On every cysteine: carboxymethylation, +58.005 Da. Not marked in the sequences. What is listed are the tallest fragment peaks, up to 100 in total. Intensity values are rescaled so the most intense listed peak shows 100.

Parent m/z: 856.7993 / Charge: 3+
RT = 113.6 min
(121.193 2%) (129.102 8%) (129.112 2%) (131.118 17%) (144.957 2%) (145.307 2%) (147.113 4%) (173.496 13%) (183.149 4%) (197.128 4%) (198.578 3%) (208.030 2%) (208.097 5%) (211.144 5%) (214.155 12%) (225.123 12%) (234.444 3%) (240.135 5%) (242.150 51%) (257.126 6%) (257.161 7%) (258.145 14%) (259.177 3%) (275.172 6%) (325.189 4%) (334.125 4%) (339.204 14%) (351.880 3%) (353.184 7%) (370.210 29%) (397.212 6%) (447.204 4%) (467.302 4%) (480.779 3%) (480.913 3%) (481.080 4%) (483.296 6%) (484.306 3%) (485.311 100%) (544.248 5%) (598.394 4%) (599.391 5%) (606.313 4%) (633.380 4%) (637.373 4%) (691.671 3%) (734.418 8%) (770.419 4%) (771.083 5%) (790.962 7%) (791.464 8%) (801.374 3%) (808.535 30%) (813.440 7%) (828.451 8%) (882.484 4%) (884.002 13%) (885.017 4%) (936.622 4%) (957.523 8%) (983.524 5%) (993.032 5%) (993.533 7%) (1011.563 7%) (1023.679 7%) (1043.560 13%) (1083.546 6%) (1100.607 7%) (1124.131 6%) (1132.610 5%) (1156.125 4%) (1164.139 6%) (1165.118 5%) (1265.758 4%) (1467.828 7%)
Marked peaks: 147.11 -> y1; 275.17 -> y2; 485.31 -> y4; 598.39 -> y5; 808.54 -> y7; 936.62 -> y8; 1265.76 -> y11; 633.38 -> y11++; 1467.83 -> y13; 734.42 -> y13++; 790.96 -> y14++; 884.00 -> y15++; 957.52 -> y16++; 993.03 -> y17++; 1043.56 -> y18++; 1164.14 -> y20++; 242.15 -> b2; 370.21 -> b3; 483.30 -> b4; 129.10 -> y1-H2O; 257.16 -> y2-H2O; 258.15 -> y2-NH3; 467.30 -> y4-H2O; 1011.56 -> y18-CH4SO++; 225.12 -> b2-NH3; 353.18 -> b3-NH3; 637.37 -> b6-H2O; 1083.55 -> b9-H2O; 214.16 -> a2; 183.15 -> int PL-CO; 211.14 -> int PL; 257.13 -> int QQ; 334.13 -> int M(ox)W; 339.20 -> int PLQ; 791.46 -> y14++ 13C; 993.53 -> y17++ 13C
Hits:
1. LQQLTAM(ox)WLSDNQSKPLIPLQK (prob. 99%)
Molecular formula: C115H190N30O34S
Calculated monoisotopic mass: 2567.3781 Da
Bond coverage: 15 of 21
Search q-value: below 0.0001
Residues the ladder does not order: L1-Q2, S10-D11, N12-S14, P16-L17, P19-L20

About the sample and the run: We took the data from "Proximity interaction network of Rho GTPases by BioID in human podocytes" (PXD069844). The analysed material came from Homo sapiens. The protease used was trypsin. Mass spectrometer used: Orbitrap Fusion.